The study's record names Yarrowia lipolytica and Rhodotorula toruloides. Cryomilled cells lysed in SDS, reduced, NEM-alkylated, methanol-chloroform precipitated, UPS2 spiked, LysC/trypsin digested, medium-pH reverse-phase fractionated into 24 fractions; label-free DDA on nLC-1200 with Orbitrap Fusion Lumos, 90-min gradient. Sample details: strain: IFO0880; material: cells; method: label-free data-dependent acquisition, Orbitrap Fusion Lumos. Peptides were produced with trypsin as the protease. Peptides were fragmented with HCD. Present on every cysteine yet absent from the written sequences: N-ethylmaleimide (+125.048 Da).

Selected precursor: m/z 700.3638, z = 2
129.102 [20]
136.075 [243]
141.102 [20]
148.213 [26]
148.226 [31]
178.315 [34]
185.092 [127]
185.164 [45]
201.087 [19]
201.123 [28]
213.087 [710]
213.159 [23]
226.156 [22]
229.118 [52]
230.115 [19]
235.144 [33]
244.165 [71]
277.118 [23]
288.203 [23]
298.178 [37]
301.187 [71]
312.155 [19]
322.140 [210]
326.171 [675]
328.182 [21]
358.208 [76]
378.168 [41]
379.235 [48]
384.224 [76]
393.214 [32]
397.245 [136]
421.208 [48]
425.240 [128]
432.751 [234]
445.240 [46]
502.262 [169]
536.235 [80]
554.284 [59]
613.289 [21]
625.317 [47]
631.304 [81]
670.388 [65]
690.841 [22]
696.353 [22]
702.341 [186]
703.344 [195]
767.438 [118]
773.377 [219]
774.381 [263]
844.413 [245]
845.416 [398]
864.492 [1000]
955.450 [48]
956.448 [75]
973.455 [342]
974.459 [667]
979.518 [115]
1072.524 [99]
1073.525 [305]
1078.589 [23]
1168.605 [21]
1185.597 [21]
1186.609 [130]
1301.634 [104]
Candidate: TGYVDPPPGVEIR
Chance of being right: 0.99
Modified residues: none | Formula: C63H98N16O20 | Monoisotopic mass: 1398.7143 Da | Mass error: -0.9 ppm | Share of listed intensity explained: 27% | Bonds covered: 6 of 12 | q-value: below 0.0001 | Precursor neutral mass: 1398.713 Da | Order taken from the database: T1-Y3, P8-E11, I12-R13
Peak assignments:
ion	m/z
y8	864.492
immonium Y	136.075
y8 2+	432.751
b3	322.140
y7	767.438
y9	979.518
b5	536.235
y7 2+	384.224
y6	670.388
b4	421.208
internal-YVD	378.168
a4	393.214
y10	1078.589
y2	288.203
internal-VDP	312.155